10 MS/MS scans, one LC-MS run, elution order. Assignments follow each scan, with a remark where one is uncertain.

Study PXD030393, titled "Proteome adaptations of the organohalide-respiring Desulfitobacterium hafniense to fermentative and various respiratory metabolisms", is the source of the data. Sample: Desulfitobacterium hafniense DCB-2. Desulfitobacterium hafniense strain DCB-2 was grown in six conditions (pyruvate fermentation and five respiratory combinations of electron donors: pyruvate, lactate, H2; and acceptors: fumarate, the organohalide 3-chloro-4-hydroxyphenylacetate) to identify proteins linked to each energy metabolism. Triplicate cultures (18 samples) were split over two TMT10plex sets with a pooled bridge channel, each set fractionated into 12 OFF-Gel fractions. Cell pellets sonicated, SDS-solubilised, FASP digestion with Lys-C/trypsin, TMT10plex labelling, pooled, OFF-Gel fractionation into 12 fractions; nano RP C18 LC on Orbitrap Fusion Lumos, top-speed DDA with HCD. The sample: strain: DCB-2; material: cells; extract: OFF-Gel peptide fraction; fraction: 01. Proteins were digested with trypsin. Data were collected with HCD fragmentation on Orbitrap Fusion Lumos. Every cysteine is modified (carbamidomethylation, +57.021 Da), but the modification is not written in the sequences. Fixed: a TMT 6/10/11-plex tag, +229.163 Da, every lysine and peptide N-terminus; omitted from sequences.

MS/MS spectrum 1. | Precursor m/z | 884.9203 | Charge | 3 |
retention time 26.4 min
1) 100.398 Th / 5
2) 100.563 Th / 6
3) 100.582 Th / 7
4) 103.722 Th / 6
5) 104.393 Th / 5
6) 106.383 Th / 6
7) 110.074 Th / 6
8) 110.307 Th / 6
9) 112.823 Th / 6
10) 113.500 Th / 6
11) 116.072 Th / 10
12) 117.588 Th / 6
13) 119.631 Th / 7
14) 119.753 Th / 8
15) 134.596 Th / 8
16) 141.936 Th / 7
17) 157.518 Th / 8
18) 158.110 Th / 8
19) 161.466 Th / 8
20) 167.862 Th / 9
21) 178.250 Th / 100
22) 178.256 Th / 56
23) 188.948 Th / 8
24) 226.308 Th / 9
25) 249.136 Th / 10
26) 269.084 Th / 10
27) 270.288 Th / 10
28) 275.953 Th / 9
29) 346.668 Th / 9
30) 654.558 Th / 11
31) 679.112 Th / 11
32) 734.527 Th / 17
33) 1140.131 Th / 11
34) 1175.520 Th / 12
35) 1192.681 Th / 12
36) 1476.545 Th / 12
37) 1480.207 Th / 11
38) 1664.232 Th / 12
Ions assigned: none
ID: no confident match

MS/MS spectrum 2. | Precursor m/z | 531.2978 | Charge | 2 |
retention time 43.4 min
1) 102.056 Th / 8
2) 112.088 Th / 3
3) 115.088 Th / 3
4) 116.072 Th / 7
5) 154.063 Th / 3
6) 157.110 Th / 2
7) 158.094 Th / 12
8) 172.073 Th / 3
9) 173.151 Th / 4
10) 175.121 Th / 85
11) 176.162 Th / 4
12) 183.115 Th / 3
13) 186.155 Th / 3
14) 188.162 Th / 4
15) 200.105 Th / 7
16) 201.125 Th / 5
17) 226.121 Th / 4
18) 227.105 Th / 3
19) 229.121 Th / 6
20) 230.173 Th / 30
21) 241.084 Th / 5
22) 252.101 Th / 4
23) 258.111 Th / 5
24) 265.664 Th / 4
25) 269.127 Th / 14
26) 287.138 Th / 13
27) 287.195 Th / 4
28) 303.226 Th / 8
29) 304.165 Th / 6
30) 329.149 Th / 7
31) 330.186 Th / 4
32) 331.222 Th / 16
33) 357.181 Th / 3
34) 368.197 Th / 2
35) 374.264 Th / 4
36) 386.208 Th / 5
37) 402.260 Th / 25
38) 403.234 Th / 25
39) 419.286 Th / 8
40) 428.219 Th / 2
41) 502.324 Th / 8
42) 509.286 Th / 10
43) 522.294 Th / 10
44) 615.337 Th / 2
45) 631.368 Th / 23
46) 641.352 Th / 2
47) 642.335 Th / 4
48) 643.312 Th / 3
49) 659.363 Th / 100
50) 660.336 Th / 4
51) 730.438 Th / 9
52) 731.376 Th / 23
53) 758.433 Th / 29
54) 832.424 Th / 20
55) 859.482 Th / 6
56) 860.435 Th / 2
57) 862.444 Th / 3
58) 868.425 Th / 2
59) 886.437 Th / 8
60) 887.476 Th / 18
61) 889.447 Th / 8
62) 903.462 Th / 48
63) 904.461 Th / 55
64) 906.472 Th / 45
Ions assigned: 175.121 y1, 304.165 y2, 403.234 y3, 660.336 y5, 731.376 y6, 331.222 b1, 402.260 b2, 659.363 b4, 758.433 b5, 887.476 b6, 157.110 y1-H2O, 158.094 y1-NH3, 287.138 y2-NH3, 386.208 y3-NH3, 643.312 y5-NH3, 641.352 b4-H2O, 642.335 b4-NH3, 303.226 a1, 374.264 a2, 502.324 a3, 631.368 a4, 730.438 a5, 859.482 a6, 522.294 prec-H2O++, 200.105 internal AQ, 201.125 internal EV-CO, 229.121 internal EV, 258.111 internal QE, 329.149 internal AQE, 357.181 internal QEV, 428.219 internal AQEV, 102.056 imm(E), 112.088 imm(R-NH3), 230.173 tag ion
ID: TAQEVER (75%); alternatively something else (25%)

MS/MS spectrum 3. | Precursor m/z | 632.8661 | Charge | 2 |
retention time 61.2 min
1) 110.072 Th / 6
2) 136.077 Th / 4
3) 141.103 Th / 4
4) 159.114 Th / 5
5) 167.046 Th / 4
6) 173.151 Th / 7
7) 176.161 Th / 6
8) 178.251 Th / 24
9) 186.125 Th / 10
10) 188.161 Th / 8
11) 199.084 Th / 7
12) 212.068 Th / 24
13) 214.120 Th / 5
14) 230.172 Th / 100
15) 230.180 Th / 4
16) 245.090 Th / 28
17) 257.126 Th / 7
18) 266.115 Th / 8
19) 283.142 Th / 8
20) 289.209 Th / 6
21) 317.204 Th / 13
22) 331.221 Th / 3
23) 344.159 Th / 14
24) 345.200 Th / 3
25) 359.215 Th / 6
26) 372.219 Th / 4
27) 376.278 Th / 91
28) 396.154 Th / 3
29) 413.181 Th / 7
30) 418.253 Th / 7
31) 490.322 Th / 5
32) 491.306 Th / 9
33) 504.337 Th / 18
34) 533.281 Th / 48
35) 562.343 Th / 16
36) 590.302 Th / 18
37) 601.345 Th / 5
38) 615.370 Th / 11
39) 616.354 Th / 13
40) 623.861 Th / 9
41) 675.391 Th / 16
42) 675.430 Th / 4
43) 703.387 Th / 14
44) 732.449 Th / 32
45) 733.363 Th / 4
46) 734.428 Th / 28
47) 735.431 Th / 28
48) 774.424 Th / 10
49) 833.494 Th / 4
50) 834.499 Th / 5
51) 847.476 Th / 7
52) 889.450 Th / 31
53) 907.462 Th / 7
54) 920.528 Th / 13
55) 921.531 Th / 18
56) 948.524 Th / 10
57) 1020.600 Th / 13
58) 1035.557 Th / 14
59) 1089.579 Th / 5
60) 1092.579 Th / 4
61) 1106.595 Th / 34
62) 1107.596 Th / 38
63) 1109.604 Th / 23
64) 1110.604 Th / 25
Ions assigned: none
ID: unassigned

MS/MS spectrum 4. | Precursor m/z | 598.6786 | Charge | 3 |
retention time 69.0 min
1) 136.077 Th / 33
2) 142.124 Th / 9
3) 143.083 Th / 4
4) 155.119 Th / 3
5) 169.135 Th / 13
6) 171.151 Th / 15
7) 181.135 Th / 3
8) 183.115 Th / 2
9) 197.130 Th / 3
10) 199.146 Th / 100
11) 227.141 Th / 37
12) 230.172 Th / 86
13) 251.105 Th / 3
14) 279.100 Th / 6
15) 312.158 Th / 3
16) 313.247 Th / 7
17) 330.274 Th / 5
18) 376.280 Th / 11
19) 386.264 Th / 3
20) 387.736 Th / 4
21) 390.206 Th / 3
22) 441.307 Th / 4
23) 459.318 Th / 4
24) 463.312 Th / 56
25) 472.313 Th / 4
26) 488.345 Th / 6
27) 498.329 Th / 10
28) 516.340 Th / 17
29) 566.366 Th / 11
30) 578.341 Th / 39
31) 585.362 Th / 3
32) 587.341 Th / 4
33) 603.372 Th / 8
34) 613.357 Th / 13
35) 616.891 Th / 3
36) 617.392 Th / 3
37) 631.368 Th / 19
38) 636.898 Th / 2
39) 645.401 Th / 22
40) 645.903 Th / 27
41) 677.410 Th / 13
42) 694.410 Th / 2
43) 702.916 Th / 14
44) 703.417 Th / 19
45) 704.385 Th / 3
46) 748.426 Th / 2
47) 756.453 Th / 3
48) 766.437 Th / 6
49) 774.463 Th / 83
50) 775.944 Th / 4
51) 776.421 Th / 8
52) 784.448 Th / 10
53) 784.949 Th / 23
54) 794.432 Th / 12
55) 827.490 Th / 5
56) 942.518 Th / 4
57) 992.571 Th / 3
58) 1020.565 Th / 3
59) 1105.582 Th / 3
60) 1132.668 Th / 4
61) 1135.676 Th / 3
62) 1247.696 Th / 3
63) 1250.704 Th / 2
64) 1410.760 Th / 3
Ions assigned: none
ID: unidentified

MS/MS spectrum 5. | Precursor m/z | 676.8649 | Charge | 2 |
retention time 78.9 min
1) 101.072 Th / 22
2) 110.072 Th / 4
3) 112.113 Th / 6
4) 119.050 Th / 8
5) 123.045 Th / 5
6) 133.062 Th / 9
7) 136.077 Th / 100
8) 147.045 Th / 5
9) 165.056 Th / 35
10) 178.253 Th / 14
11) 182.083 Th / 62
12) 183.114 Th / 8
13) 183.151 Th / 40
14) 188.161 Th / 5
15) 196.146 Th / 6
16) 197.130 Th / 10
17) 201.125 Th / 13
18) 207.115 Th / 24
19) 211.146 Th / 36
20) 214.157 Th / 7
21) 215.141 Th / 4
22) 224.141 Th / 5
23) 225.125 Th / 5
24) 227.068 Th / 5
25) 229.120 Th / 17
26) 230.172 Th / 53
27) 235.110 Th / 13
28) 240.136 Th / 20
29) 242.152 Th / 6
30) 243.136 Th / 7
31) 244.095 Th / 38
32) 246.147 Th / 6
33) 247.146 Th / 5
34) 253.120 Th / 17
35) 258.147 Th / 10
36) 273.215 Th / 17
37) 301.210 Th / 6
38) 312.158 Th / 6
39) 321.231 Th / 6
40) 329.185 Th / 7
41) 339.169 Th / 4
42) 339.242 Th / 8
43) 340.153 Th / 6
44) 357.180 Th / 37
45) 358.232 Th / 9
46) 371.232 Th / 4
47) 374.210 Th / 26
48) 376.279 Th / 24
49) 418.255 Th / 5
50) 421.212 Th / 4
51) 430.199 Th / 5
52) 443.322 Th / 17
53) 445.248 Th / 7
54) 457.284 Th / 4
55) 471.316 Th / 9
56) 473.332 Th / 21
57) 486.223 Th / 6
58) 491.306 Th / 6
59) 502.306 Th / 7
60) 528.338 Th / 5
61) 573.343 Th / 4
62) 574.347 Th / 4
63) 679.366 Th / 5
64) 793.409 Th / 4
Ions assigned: none
ID: no reliable match

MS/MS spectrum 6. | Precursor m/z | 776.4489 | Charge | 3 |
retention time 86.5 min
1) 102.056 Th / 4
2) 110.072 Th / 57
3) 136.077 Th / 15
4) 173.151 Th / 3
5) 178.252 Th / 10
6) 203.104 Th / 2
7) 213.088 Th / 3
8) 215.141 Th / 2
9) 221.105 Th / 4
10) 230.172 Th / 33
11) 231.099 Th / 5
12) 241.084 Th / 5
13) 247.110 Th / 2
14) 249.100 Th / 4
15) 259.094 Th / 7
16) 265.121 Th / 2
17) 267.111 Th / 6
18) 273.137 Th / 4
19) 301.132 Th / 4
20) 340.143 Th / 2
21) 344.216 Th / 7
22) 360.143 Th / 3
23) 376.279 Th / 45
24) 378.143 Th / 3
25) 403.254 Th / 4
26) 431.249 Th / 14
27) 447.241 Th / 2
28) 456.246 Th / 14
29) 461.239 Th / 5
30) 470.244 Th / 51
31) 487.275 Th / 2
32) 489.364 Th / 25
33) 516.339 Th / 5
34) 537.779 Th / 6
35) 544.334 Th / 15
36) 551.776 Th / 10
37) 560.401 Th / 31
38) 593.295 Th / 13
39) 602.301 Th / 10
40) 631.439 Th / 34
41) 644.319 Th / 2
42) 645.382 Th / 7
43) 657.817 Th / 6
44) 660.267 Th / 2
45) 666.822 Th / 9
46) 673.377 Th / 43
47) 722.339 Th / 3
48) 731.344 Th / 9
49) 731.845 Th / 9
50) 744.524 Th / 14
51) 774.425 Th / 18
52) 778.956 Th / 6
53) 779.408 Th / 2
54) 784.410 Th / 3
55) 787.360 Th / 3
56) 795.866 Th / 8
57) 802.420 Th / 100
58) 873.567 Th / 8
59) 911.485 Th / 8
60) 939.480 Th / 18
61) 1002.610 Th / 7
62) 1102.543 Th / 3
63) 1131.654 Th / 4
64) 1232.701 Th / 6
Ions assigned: none
ID: unassigned

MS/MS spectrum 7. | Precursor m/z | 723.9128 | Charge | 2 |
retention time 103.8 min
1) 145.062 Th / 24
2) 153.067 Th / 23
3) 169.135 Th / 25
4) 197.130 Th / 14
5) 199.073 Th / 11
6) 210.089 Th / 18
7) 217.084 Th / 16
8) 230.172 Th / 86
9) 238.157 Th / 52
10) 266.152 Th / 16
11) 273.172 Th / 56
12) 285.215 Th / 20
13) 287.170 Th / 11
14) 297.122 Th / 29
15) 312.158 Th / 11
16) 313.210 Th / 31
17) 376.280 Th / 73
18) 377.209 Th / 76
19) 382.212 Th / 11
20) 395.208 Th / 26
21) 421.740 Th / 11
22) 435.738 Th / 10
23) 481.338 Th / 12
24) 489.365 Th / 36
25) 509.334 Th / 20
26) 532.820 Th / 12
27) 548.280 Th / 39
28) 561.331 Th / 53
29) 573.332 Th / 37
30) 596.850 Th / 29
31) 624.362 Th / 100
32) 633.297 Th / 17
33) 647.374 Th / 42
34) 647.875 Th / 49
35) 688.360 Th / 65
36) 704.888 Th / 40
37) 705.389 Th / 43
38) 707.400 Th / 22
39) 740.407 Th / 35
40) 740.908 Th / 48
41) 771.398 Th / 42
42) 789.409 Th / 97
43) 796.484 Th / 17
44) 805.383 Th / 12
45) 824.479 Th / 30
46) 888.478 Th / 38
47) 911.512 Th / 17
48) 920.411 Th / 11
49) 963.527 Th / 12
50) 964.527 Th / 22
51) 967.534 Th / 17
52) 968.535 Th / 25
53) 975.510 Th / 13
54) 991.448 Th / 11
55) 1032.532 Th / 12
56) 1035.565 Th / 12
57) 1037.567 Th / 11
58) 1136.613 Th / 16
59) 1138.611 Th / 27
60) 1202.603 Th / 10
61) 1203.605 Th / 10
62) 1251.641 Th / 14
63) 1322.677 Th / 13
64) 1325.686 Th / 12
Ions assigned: none
ID: no confident match

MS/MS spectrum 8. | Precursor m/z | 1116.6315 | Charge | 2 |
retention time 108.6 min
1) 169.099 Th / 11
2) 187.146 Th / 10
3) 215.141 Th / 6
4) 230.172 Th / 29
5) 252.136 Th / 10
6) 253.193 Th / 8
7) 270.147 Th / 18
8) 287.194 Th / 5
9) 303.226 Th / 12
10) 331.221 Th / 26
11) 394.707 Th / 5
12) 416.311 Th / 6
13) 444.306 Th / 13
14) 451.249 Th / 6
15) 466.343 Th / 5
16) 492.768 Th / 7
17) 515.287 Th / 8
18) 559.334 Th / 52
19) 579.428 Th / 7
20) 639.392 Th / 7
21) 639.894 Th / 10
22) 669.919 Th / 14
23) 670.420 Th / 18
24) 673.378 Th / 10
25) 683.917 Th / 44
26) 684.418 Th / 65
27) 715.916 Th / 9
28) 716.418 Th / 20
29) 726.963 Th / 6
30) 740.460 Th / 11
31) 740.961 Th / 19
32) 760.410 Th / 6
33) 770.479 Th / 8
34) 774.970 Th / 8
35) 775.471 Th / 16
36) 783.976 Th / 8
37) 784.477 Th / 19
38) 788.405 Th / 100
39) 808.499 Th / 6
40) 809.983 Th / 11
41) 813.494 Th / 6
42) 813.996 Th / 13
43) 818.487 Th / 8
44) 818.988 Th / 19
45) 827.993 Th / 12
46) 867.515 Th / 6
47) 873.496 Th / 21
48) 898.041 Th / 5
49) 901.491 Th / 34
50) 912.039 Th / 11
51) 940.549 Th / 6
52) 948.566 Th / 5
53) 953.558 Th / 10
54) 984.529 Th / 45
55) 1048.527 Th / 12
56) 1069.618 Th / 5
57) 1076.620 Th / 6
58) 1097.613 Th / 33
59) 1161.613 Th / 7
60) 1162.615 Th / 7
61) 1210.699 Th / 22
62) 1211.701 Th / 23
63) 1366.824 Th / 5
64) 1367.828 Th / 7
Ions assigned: none
ID: no confident match

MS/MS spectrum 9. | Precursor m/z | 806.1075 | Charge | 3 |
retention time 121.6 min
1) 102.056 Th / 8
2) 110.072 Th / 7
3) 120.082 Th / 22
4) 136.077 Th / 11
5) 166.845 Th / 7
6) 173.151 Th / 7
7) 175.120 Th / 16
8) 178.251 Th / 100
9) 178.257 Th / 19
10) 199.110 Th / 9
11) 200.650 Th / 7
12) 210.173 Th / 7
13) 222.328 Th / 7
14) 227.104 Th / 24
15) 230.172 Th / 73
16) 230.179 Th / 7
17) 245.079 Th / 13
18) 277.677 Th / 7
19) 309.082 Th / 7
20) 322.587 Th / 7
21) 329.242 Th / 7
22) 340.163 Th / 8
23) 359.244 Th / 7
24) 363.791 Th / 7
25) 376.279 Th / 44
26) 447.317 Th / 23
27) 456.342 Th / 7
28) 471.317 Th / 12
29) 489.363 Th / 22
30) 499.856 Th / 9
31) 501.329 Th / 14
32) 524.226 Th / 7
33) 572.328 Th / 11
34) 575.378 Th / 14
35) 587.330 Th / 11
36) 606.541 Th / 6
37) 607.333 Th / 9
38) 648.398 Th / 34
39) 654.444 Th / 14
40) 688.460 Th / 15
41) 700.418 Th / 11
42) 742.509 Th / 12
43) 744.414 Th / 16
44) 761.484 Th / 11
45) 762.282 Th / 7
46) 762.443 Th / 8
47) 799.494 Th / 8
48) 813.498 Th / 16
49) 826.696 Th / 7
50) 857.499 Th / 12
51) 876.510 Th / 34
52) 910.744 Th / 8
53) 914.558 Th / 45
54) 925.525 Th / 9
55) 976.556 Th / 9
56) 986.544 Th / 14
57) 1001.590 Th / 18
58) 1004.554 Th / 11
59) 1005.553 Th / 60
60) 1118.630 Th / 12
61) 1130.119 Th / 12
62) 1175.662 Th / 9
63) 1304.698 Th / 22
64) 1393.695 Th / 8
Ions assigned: none
ID: unknown

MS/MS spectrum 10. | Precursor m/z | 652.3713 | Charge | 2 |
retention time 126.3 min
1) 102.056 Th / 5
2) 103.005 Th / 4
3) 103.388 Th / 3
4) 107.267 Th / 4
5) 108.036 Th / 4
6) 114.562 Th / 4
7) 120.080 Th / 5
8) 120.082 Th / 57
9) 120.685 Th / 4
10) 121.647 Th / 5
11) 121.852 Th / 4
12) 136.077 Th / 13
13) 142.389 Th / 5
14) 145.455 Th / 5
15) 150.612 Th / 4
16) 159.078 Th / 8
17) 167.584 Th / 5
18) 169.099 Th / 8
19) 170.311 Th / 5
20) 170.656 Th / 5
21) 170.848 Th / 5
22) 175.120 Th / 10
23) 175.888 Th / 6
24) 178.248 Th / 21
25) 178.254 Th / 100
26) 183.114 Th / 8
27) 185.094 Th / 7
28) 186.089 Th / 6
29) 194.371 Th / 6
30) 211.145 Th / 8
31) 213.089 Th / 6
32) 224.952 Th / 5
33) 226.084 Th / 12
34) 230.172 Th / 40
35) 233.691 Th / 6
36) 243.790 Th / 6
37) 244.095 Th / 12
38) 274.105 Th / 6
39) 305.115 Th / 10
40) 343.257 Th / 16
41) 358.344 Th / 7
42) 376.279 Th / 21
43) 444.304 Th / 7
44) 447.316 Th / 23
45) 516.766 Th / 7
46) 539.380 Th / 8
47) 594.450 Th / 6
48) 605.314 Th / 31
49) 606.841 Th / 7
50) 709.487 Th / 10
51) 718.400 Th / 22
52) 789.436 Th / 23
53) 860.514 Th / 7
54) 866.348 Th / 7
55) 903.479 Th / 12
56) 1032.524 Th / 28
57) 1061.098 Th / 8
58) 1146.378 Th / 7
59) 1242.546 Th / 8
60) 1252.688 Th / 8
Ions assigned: none
ID: not identified